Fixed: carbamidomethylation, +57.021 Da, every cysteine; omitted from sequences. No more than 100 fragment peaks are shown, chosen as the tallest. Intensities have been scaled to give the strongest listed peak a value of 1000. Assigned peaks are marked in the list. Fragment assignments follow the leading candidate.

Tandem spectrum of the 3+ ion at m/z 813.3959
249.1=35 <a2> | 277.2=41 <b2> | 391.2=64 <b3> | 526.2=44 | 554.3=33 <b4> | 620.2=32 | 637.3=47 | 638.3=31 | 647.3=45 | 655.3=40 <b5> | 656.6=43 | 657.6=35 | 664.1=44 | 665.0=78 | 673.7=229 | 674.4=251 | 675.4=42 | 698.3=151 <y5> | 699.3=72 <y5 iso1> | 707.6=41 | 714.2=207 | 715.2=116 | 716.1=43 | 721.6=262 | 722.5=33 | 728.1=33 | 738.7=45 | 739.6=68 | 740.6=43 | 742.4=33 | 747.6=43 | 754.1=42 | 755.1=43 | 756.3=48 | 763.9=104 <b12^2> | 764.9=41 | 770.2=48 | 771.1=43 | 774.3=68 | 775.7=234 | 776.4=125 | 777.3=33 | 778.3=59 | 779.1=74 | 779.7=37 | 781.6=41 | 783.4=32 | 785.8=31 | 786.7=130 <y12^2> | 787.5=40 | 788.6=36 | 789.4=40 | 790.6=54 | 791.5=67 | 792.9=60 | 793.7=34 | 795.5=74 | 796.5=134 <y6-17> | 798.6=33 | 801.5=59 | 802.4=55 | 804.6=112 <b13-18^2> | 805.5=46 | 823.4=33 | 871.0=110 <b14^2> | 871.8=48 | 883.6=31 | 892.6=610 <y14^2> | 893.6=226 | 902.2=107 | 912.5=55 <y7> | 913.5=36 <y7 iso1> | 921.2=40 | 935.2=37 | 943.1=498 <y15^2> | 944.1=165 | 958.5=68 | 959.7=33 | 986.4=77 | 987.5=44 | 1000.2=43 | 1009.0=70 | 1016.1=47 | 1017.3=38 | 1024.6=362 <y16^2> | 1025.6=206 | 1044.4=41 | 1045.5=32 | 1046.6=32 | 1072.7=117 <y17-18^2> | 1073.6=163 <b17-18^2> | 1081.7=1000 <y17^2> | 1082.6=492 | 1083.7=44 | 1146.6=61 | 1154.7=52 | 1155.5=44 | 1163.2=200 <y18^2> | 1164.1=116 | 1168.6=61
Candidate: IYNYTPDMKREDVDYIFQK (99%)
Calculated monoisotopic mass: 2437.1624 Da | Explained intensity: 41% | From protein: Macrophage metalloelastase (Mmp12, P34960) | Observed mass: 2437.166 Da | Residues whose order the peaks leave open: P6-D7, M8-D12, V13-D14, Y15-K19

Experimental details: The material is from Mus musculus. Recorded for this sample: material: pulmonary artery smooth muscle cells; genotype: BMPR2 mutant, PERK conditional knockout; treatment: hypoxia. Protease used: trypsin. The mass spectrometer used for acquisition was Orbitrap Fusion ETD. Fragment m/z values are accurate only to about 0.5.